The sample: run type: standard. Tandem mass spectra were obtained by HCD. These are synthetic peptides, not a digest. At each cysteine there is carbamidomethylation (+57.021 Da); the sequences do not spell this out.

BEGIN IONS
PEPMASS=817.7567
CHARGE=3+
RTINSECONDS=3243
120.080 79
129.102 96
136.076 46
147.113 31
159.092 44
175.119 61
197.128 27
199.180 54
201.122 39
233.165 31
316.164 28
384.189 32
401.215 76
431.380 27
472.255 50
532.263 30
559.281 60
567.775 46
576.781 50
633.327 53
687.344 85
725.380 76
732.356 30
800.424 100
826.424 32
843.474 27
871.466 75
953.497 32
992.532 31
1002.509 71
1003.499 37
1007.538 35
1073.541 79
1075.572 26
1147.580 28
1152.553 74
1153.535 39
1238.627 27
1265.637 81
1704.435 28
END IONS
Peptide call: MVRPPYSYSALIAMAIQSAPER
ID confidence: high, 99%
Modified residues: none | Theoretical neutral mass: 2450.2450 Da | Precursor error: +1.3 ppm | Share of listed intensity explained: 60% | Backbone bonds with an ion: 11 of 21 | Residues the ladder does not order: M1-A10, P20-E21
Assigned peaks:
  175.12 y1
  401.22 y3
  472.26 y4
  559.28 y5
  687.34 y6
  800.42 y7
  871.47 y8
  1002.51 y9
  1073.54 y10
  1152.55 b10
  576.78 b10 2+
  1265.64 b11
  633.33 b11 2+
  725.38 b13 2+
  826.42 b15 2+
  384.19 y3-NH3
  532.26 b9-H2O 2+
  567.78 b10-H2O 2+
  136.08 imm Y